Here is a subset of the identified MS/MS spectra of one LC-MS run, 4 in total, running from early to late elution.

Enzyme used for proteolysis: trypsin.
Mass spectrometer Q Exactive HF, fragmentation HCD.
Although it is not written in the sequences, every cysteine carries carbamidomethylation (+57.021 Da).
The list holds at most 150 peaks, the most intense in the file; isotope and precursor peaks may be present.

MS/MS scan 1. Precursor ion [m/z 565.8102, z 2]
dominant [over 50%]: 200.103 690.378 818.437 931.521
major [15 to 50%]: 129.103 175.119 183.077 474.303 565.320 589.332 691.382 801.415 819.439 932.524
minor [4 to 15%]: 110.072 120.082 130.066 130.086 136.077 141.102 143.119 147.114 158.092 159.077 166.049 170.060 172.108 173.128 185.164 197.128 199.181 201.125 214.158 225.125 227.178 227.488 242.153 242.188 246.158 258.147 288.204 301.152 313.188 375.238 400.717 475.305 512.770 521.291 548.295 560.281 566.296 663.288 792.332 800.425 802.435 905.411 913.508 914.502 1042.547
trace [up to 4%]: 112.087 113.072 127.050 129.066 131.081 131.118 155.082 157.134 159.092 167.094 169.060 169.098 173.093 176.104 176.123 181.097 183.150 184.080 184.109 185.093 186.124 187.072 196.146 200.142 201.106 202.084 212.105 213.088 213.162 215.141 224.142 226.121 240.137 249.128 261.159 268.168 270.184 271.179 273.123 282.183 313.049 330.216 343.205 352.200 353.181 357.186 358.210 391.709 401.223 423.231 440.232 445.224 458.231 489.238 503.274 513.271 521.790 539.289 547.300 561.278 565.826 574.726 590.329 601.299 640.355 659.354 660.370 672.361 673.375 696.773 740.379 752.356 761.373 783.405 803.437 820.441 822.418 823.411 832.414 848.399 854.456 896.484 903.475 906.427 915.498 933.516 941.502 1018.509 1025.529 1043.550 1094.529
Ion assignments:
ion	m/z
y8+	931.521
b2+	200.103
y7+	818.437
y6+	690.378
b2-NH3+	183.077
y8+ isotope	932.524
y1+	175.119
y4+	474.303
y7+ isotope	819.439
y5+	589.332
y7-NH3+	801.415
y6+ isotope	691.382
y3+	375.238
y7-H2O+	800.425
internal-QL	242.153
b3+	313.188
y9-NH3+	1042.547
y4+ isotope	475.305
y7-H2O++	400.717
y8-H2O+	913.508
y9-H2O++	521.291
y2+	288.204
internal-SL-CO	173.128
a2+	172.108
internal-SL	201.125
y1-NH3+	158.092
b2+ isotope	201.106
y9-NH3+ isotope	1043.550
y3-NH3+	358.210
immonium R-NH3	112.087
y1+ isotope	176.123
y2-NH3+	271.179
y9-H2O++ isotope	521.790
b2-NH3+ isotope	184.080
y7+ 2nd isotope	820.441
Best candidate: AQLQTDVSLR
Match confidence: 0.99
Alternative assignments: none in contention
Mods: none
Elemental formula: C47H83N15O17
Mass error: -2.9 ppm
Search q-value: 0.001
Residues the ladder does not order: A1-Q2

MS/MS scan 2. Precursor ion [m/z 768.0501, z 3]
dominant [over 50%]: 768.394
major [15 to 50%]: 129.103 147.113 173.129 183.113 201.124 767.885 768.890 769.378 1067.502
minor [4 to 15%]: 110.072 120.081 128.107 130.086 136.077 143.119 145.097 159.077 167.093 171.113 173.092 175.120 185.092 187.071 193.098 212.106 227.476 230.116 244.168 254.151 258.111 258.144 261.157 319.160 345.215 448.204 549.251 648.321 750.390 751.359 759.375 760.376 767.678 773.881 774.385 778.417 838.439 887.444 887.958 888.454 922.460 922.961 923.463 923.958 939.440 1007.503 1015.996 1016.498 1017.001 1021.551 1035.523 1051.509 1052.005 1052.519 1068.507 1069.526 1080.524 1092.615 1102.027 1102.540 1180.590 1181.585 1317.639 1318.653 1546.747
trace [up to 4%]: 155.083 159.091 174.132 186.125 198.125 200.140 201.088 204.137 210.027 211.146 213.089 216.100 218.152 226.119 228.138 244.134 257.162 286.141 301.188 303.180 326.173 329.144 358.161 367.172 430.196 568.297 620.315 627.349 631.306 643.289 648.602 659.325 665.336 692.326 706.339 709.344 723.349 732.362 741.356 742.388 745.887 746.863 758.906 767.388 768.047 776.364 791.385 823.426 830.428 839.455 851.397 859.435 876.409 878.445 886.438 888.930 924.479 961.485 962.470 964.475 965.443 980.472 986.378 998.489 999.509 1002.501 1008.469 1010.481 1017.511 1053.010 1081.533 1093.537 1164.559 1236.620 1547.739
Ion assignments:
ion	m/z
a2+	173.129
y10+	1067.502
b2+	201.124
b2-H2O+	183.113
y1-H2O+	129.103
y1+	147.113
y18++ isotope	923.463
y21++	1051.509
y18++	922.961
y5+	549.251
y11+	1180.590
y20++ isotope	1016.498
y21++ isotope	1052.005
y12+	1317.639
y10+ isotope	1068.507
internal-AGE	258.111
y17++	887.444
b3-H2O+	254.151
immonium H	110.072
y20++	1015.996
immonium Y	136.077
internal-GI-CO	143.119
y3+	319.160
y20++ 2nd isotope	1017.001
internal-TA-CO	145.097
y6+	648.321
internal-TA	173.092
internal-GE-CO	159.077
y11+ isotope	1181.585
y4+	448.204
y18++ 2nd isotope	923.958
a3+	244.168
y14++ isotope	774.385
y12+ isotope	1318.653
y22++	1102.027
internal-GI	171.113
y14++	773.881
y1-NH3+	130.086
internal-GE	187.071
y8+	939.440
y14+	1546.747
y14+ isotope	1547.739
y9+	1010.481
precursor+++	768.047
y13++	723.349
y20++ 3rd isotope	1017.511
internal-EA	201.088
y12++	659.325
a2+ isotope	174.132
y17-H2O++	878.445
internal-TQH	367.172
y15++	830.428
y4-H2O+	430.196
internal-AGEA	329.144
internal-TA-H2O	155.083
Best candidate: VTAGEAGGITQHIGAYQVTEGDK
Match confidence: 0.99
Alternative assignments: none in contention
Mods: none
Elemental formula: C98H156N28O36
Mass error: +2.1 ppm
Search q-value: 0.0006
Residues the ladder does not order: G4-E5, Y16-Q17, G21-D22

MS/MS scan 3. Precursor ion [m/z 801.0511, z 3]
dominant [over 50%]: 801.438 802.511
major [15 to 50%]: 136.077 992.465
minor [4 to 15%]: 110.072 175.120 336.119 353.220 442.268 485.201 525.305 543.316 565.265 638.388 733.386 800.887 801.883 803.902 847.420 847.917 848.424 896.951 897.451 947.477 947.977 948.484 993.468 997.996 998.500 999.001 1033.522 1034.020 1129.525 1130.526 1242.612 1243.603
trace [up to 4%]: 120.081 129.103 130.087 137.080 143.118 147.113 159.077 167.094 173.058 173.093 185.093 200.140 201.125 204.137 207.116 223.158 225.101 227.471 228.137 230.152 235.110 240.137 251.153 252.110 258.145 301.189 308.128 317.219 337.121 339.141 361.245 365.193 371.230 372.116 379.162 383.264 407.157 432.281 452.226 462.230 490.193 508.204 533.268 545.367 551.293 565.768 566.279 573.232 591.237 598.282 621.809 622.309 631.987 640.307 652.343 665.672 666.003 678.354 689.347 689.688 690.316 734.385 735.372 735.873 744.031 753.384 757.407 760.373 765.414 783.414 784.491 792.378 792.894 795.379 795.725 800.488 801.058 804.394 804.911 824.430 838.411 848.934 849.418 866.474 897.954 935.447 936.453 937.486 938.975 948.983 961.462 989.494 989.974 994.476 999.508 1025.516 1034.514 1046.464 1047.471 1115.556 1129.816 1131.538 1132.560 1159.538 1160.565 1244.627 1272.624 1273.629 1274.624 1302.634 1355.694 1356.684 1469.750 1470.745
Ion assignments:
ion	m/z
immonium Y	136.077
y10+	992.465
y11+	1129.525
b3+	336.119
y16++	847.420
y19++ isotope	998.500
y19++	997.996
immonium H	110.072
y11+ isotope	1130.526
y10+ isotope	993.468
y18++	947.477
y11++	565.265
y12+	1242.612
y18++ isotope	947.977
y16++ isotope	847.917
y1+	175.120
y16++ 2nd isotope	848.424
y7+	733.386
y18++ 2nd isotope	948.484
y19++ 2nd isotope	999.001
y20++ isotope	1034.020
y20++	1033.522
y15++	803.902
y17++	896.951
y17++ isotope	897.451
y11++ isotope	565.768
y9+	935.447
b4+	407.157
a11+	1131.538
b12+	1272.624
y14+	1469.750
y20++ 2nd isotope	1034.514
y5+	533.268
y19++ 3rd isotope	999.508
y13+	1355.694
b11+	1159.538
internal-SHNI	452.226
y14++ isotope	735.873
y14++	735.372
y7+ isotope	734.385
y19-NH3++	989.494
precursor+++	801.058
precursor-NH3+++	795.379
internal-YA-CO	207.116
y17++ 2nd isotope	897.954
y4+	462.230
y20+++	689.347
b10+	1046.464
a12+	1244.627
internal-AT	173.093
b3+ isotope	337.121
b12+ isotope	1273.629
y10+ 2nd isotope	994.476
internal-SHN	339.141
y14+ isotope	1470.745
a4+	379.162
y9+ isotope	936.453
b6-H2O+	591.237
internal-AS	159.077
internal-NI-CO	200.140
immonium Y isotope	137.080
b10+ isotope	1047.471
internal-HN	252.110
b7-H2O+	690.316
internal-TV	201.125
internal-NI	228.137
internal-HNI	365.193
internal-YA	235.110
y12++	621.809
b2+	173.058
b5+	508.204
internal-IH	251.153
b19-H2O++	961.462
b12+ 2nd isotope	1274.624
y12++ isotope	622.309
y18++ 3rd isotope	948.983
a3+	308.128
b5-H2O+	490.193
internal-IH-CO	223.158
internal-SH	225.101
y13++	678.354
y16-H2O++	838.411
Best candidate: GDYATTVSHNIIHGSDSLASAER
Match confidence: 0.99
Alternative assignments: none in contention
Mods: none
Elemental formula: C100H157N31O38
Mass error: +0.4 ppm
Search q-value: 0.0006
Residues the ladder does not order: G1-D2, S15-D16, S17-L18, S20-E22

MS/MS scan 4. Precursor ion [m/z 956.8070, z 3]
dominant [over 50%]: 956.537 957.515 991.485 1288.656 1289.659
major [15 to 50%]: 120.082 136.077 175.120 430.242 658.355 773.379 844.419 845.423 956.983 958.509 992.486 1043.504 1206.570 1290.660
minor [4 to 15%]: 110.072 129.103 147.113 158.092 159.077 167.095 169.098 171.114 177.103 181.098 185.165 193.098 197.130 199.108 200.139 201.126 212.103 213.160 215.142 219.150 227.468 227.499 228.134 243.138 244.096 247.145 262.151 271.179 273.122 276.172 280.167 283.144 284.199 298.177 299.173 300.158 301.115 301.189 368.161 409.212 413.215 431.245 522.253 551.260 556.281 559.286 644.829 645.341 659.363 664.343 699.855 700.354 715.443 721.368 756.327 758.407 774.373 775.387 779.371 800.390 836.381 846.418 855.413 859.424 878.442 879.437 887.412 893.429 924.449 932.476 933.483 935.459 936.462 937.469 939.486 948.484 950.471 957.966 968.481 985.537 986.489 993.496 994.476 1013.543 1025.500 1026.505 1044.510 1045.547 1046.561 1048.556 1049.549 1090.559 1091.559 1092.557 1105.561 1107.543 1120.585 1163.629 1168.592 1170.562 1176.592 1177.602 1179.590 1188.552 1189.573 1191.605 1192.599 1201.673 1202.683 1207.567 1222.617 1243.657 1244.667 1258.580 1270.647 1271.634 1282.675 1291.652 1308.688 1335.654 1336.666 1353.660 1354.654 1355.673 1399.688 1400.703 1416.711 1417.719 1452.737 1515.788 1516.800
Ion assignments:
ion	m/z
y12+	1288.656
y12+ isotope	1289.659
y9+	991.485
immonium F	120.082
immonium Y	136.077
y4+	430.242
y8+	844.419
y9+ isotope	992.486
y6+	658.355
b12+	1043.504
y12+ 2nd isotope	1290.660
y7+	773.379
y1+	175.120
b13+	1206.570
y8+ isotope	845.423
internal-PT-H2O	181.098
a2+	185.165
y10+	1090.559
b12+ isotope	1044.510
y11+	1191.605
internal-FV-CO	219.150
y13+	1416.711
y5+	559.286
internal-VQ	228.134
internal-PTV-H2O	280.167
b13+ isotope	1207.567
b2+	213.160
y9+ 2nd isotope	993.496
y13+ isotope	1417.719
y12-H2O+	1270.647
y13-NH3+	1399.688
y13-NH3+ isotope	1400.703
internal-PT	199.108
y12++	644.829
y11+ isotope	1192.599
b10+	887.412
y13-NH3++	700.354
y13-H2O++	699.855
internal-GT	159.077
internal-VA	171.114
b13-H2O+	1188.552
y10+ isotope	1091.559
internal-FV	247.145
y12-NH3+	1271.634
b12-H2O+	1025.500
y6+ isotope	659.363
b11-H2O+	968.481
y12+ 3rd isotope	1291.652
y3++	167.095
internal-VQ-CO	200.139
internal-PTV	298.177
y4-NH3+	413.215
b11+	986.489
y14+	1515.788
y4+ isotope	431.245
y1-NH3+	158.092
internal-TV	201.126
y10+ 2nd isotope	1092.557
b12-H2O+ isotope	1026.505
a10+	859.424
b9+	800.390
y14+ isotope	1516.800
internal-GYF	368.161
b3+	284.199
Best candidate: LVAGGTADDSVGYFVQPTVFADVEPSAR
Match confidence: 0.99
Alternative assignments: none in contention
Mods: none
Elemental formula: C128H194N32O43
Mass error: +0.5 ppm
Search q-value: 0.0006
Residues the ladder does not order: L1-V2, G4-D9, S26-A27